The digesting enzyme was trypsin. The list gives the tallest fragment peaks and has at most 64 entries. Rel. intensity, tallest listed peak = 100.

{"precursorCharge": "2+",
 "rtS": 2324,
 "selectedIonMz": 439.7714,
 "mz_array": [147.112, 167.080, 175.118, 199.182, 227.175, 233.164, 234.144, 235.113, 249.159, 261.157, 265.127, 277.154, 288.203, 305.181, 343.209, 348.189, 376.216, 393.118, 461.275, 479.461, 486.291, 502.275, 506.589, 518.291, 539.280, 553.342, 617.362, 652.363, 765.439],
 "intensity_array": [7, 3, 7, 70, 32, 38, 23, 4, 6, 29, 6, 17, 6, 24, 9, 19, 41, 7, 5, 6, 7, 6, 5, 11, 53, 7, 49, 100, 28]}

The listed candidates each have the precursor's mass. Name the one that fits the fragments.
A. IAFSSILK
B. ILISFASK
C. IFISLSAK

Choice B, ILISFASK.

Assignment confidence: 85%
Also possible: LLLSFASK 15%
Peak identities, taking the likeliest candidate:
  147.112 y1
  199.182 a2
  227.175 b2
  234.144 y2
  305.181 y3
  348.189 int. ISF
  461.275 int. LISF
  539.280 y5
  652.363 y6
  765.439 y7